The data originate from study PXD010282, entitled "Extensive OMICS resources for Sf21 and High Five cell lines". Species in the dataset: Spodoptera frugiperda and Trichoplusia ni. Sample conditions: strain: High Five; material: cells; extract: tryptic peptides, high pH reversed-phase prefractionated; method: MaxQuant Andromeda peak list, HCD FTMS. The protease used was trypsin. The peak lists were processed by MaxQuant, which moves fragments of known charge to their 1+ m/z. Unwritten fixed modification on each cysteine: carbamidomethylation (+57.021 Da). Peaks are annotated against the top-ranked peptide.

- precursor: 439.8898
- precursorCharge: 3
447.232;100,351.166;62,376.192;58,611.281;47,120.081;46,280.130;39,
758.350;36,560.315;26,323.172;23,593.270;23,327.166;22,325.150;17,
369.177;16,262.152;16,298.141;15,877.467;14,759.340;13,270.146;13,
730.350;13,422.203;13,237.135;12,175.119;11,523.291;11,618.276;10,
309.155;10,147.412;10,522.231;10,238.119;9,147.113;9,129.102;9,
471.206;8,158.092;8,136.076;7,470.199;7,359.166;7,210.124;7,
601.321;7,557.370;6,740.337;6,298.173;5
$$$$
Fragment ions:
mz,ion
175.119,y1
376.192,y4
447.232,y5
560.315,y6
237.135,b2
611.281,b6
758.350,b7
158.092,y1-NH3
359.166,y4-NH3
522.231,b5-H2O
593.270,b6-H2O
740.337,b7-H2O
730.350,a7
120.081,imm(F)
Rank 1: HVDTSAFLAGSGR
Confidence in the match: secure
Alternative assignments: none close
Modifications: none
Elemental formula: C56H88N18O19
Calculated mass: 1316.6473 Da
Precursor neutral mass: 1316.648 Da